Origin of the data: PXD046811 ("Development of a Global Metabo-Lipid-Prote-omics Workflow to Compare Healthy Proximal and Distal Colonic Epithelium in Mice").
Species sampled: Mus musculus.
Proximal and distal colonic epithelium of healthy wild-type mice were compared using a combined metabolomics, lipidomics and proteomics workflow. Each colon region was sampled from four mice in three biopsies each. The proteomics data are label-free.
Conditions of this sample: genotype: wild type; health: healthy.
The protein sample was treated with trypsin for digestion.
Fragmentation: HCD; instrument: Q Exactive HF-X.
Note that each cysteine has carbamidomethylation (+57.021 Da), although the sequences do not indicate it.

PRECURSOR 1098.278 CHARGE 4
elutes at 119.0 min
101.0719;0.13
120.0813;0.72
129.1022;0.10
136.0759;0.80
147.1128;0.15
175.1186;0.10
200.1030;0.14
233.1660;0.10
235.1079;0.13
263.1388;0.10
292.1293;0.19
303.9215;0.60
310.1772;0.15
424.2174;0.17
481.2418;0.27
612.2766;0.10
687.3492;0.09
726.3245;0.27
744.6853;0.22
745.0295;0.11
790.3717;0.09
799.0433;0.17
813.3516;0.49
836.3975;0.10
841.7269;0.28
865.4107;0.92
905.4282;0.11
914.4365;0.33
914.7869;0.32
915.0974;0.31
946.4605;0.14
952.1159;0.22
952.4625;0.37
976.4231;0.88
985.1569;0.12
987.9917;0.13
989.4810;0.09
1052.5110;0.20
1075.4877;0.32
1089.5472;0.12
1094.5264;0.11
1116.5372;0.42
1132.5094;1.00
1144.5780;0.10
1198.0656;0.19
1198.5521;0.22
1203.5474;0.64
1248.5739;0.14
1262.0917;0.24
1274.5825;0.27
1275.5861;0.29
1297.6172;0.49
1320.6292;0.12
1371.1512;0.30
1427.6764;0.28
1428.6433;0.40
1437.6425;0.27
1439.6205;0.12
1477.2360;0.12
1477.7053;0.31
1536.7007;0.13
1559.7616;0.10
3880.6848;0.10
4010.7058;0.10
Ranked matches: {"AQDPDQLRQHALAEGLTEEEYQAFLVYAAGVYSNMGNYK": "secure, 99%"}
Modifications: none; Share of listed intensity explained: 74%; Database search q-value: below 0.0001; Neutral mass: 4389.083 Da; Stretches of unproven order: A1-Q2, D3-Q9, H10-L12, A13-E20
Fragment annotation: 101.0719 = imm. Q, 120.0813 = imm. F, 129.1022 = y1-H2O, 136.0759 = imm. Y, 147.1128 = y1, 200.1030 = b2, 235.1079 = internal YA, 263.1388 = internal VY, 292.1293 = internal YQ, 310.1772 = y2, 424.2174 = y3, 481.2418 = y4, 612.2766 = y5, 687.3492 = b12²⁺, 726.3245 = y6, 744.6853 = b20³⁺, 799.0433 = b21³⁺, 813.3516 = y7, 841.7269 = b22³⁺, 865.4107 = b23³⁺, 914.4365 = b24³⁺, 952.1159 = b25³⁺, 976.4231 = y8, 985.1569 = b26³⁺, 989.4810 = y18-H2O²⁺, 1052.5110 = b9, 1075.4877 = y9, 1116.5372 = b20²⁺, 1132.5094 = y10, 1198.0656 = b21²⁺, 1203.5474 = y11, 1262.0917 = b22²⁺, 1274.5825 = y12, 1275.5861 = y12 isotope, 1297.6172 = b23²⁺, 1371.1512 = b24²⁺, 1427.6764 = b25²⁺, 1437.6425 = y13, 1477.2360 = b26²⁺, 1536.7007 = y14